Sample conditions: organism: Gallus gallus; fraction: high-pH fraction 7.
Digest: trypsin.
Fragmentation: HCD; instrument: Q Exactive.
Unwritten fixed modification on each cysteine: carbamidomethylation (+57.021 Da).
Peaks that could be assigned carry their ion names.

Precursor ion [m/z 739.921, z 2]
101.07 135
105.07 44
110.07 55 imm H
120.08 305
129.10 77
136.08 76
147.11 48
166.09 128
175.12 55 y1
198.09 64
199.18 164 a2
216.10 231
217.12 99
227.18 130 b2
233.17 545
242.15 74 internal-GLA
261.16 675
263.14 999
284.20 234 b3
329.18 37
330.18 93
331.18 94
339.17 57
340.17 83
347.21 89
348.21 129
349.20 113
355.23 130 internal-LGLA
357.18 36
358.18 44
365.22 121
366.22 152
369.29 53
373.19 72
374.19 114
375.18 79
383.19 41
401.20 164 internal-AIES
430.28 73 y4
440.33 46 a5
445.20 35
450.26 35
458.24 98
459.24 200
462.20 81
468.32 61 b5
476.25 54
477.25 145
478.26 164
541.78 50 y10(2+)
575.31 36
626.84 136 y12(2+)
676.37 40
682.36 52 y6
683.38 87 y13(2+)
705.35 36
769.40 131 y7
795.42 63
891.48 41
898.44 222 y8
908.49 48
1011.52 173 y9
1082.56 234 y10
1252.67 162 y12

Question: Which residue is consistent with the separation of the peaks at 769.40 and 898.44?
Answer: gap=129.04; residue=glutamate (E); residue mass=129.04

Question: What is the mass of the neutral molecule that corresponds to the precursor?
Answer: A neutral mass of 1477.827 Da follows from (m/z − 1.00728) × 2.

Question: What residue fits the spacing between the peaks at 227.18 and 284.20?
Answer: The peaks are 57.02 apart, matching glycine (G) with residue mass 57.02.

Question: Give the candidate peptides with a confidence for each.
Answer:
1) ILGLAIESHDVGVR (very strong)

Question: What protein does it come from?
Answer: Synaptosomal-associated protein (SNAP23, A0A8V0Z410, Gallus gallus), residues 27 to 40.